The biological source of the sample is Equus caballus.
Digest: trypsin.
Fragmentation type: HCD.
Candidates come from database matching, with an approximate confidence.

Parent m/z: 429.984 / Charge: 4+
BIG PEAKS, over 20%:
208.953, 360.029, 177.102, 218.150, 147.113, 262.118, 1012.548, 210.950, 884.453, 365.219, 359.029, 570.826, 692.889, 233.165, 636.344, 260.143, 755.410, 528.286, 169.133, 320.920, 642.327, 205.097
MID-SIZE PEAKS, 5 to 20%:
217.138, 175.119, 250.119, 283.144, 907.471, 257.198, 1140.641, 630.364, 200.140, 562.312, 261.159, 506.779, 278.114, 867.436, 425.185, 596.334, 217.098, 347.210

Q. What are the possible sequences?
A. AGGFLMKKELNYFAK
Assignment confidence: 99%

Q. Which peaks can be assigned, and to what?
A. 218.150 y2, 147.113 y1, 262.118 internal-GGF, 1012.548 y8, 884.453 y7, 365.219 y3, 570.826 y9++, 692.889 y11++, 636.344 y10++, 755.410 y6, 528.286 y4, 642.327 y5, 1140.641 y9, 200.140 y2-H2O, 562.312 y9-NH3++, 506.779 y8++, 425.185 internal-NYF, 347.210 y3-H2O